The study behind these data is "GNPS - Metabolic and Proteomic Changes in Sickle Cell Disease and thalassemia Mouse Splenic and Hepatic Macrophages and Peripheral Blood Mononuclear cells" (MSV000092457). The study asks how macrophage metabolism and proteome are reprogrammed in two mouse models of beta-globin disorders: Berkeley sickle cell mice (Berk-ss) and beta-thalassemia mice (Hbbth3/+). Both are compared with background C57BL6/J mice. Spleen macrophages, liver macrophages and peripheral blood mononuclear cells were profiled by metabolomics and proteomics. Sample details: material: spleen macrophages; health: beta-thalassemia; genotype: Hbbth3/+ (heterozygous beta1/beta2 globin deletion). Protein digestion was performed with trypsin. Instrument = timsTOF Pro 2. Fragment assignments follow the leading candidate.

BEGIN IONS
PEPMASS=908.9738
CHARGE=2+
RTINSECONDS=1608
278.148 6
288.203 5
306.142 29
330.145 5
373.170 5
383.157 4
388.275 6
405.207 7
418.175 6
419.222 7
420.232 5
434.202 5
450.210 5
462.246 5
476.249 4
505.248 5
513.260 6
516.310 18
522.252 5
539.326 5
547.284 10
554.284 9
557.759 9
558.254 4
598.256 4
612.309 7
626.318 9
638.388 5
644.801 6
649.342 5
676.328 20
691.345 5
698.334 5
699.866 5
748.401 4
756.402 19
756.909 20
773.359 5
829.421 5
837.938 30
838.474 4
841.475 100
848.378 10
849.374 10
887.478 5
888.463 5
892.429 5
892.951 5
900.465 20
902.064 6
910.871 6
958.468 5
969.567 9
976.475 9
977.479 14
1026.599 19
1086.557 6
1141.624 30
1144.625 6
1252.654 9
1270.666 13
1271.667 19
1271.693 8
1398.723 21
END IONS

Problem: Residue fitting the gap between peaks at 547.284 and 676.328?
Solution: Subtraction gives 129.044, which matches the residue mass of glutamate (E) (129.043).

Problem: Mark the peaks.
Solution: 288.203 y2 +LR | 516.310 y4 +EV | 841.475 y7 +PLD | 969.567 y8 +K | 1026.599 y9 +G | 1141.624 y10 +N[Deamidated] | 1270.666 y11 +E | 1398.723 y12 +Q | 699.866 y12^2 | 756.402 y13^2 +L | 837.938 y14^2 +Y | 306.142 b3 +AAY | 419.222 b4 +L | 547.284 b5 +Q | 676.328 b6 +E | 848.378 b8 +N[Deamidated]G | 976.475 b9 +K | 1252.654 y11-H2O | 691.345 y12-NH3^2 | 829.421 y14-NH3^2 | 773.359 b7-H2O | 958.468 b9-H2O | 278.148 a3 | 900.465 p-NH3^2 | 476.249 internal-AYLQ | 554.284 internal-PLDEV | 756.909 y13^2 iso1 | 849.374 b8 iso1 | 1271.667 y11 iso1

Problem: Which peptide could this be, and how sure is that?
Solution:
1) AAYLQEN[Deamidated]GKPLDEVLR (confidence 99%)

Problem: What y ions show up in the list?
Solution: y2, y4, y7, y8, y9, y10, y11, y12, y13 and y14.

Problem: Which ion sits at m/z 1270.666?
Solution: Assignment for m/z 1270.666: y11, i.e. the last 11 residues (ENGKPLDEVLR), charge 1+.

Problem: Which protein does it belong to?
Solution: Annexin A1 (Anxa1, P10107), residues 82 to 97.